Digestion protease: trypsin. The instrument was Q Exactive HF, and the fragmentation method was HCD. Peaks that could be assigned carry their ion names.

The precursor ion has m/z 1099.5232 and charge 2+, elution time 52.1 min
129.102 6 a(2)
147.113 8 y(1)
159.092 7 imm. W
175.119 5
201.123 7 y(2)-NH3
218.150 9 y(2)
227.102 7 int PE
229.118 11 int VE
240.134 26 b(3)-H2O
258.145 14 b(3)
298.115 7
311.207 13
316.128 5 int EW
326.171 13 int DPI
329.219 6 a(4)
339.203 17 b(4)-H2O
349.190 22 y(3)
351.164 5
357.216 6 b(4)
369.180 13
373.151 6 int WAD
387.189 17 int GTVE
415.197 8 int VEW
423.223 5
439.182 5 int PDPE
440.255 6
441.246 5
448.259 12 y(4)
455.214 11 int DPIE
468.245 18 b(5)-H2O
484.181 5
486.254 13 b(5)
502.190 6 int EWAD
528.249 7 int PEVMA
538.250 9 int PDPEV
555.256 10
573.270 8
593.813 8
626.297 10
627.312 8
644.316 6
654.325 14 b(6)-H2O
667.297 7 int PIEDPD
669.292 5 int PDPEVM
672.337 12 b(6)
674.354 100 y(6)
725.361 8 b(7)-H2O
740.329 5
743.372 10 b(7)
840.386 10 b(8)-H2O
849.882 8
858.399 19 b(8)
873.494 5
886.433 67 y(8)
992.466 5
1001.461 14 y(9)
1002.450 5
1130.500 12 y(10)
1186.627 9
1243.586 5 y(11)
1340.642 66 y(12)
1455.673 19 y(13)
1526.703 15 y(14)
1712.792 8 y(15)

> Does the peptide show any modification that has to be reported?
No reportable modification.

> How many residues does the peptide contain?
The peptide has 20 residues.

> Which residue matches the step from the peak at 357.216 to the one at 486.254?
The distance between the peaks is 129.038, which fits the residue mass of glutamate (E), 129.043.

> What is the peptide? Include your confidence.
VGTVEWADPIEDPDPEVMAK [99%]

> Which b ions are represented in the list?
b3, b4, b5, b6, b7 and b8.

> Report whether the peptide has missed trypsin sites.
The peptide contains none.

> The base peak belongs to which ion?
At m/z 674.354: y(6), corresponding to the last 6 residues (PEVMAK), charge 1+.